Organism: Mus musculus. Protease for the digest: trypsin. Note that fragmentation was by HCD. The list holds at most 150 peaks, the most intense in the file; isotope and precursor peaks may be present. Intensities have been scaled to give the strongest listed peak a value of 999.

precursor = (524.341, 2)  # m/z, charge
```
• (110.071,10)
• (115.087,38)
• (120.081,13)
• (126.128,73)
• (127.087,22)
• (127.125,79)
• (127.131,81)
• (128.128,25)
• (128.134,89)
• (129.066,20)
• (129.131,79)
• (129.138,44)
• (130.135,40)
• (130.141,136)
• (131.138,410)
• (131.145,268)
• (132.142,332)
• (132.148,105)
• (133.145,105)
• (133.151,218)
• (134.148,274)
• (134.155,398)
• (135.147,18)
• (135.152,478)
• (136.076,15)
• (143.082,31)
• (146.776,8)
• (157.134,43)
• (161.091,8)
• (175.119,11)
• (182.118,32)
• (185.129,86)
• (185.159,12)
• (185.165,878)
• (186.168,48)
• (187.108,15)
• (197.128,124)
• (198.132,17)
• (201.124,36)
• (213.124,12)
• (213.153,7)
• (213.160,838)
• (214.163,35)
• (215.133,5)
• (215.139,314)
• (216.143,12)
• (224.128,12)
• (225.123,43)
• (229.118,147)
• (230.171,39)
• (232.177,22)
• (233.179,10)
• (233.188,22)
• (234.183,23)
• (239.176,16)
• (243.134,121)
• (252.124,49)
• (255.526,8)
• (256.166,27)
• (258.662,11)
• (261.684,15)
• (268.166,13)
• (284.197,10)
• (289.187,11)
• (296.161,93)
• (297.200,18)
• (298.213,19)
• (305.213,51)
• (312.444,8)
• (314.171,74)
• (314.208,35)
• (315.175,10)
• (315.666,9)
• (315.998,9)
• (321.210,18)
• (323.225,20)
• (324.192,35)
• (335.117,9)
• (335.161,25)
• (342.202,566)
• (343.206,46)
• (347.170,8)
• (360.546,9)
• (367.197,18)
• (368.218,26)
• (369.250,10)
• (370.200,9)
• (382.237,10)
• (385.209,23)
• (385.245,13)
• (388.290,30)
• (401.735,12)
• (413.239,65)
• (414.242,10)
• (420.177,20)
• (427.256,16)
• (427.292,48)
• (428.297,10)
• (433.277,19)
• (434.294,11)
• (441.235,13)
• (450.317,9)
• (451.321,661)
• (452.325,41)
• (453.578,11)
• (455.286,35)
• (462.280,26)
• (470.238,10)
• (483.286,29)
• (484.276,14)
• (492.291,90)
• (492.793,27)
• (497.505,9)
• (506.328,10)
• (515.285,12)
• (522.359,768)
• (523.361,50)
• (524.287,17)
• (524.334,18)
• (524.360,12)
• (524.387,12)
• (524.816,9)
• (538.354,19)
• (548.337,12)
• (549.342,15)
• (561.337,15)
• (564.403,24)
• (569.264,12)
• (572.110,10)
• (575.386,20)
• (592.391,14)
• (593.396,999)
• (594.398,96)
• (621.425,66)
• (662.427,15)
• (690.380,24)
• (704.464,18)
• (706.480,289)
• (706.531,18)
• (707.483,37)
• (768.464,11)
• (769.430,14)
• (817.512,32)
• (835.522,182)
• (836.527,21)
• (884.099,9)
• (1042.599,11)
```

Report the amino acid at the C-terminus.
Lysine, K.

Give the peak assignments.
| m/z | ion |
|---|---|
| 451.321 | y1 +K[TMTpro] |
| 522.359 | y2 +A |
| 593.396 | y3 +A |
| 706.480 | y4 +I |
| 835.522 | y5 +E |
| 213.160 | b2 +LV |
| 342.202 | b3 +E |
| 455.286 | b4 +I |
| 434.294 | y1-NH3 |
| 575.386 | y3-H2O |
| 817.512 | y5-H2O |
| 324.192 | b3-H2O |
| 185.165 | a2 |
| 314.208 | a3 |
| 427.292 | a4 |
| 115.087 | int(AA-CO) |
| 143.082 | int(AA) |
| 157.134 | int(IA-CO) |
| 185.129 | int(IA) |
| 201.124 | int(VE-CO) |
| 215.139 | int(EI-CO) |
| 225.123 | int(EI-H2O) |
| 229.118 | int(VE) |
| 243.134 | int(EI) |
| 256.166 | int(IAA) |
| 296.161 | int(EIA-H2O) |
| 314.171 | int(EIA) |
| 385.209 | int(EIAA) |
| 413.239 | int(VEIA) |
| 305.213 | whole tag |
| 126.128 | reporter |
| 127.125 | reporter |
| 127.131 | reporter |
| 128.128 | reporter |
| 128.134 | reporter |
| 129.131 | reporter |
| 129.138 | reporter |
| 130.135 | reporter |
| 130.141 | reporter |
| 131.138 | reporter |
| 131.145 | reporter |
| 132.142 | reporter |
| 132.148 | reporter |
| 133.145 | reporter |
| 133.151 | reporter |
| 134.148 | reporter |
| 134.155 | reporter |
| 135.147 | reporter |
| 135.152 | reporter |
| 186.168 | a2+i |
| 214.163 | b2+i |
| 216.143 | int(EI-CO)+i |
| 315.175 | int(EIA)+i |
| 343.206 | b3+i |
| 414.242 | int(VEIA)+i |
| 428.297 | a4+i |
| 452.325 | y1+i |
| 523.361 | y2+i |
| 524.360 | y2+2i |
| 594.398 | y3+i |
| 707.483 | y4+i |
| 836.527 | y5+i |

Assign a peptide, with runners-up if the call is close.
LVEIAAK[TMTpro]
Reliability: confident, 98%
Lower-ranked matches: none found

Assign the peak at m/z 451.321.
Peak at m/z 451.321, assigned y1: the last residue (K), charge 1+.

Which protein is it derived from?
Peroxisomal acyl-coenzyme A oxidase 1 (Acox1, Q9R0H0), residues 494 to 500; it is shared, with other genes numbering 1.

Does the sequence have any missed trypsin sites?
No site was missed.

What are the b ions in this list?
b2, b3 and b4.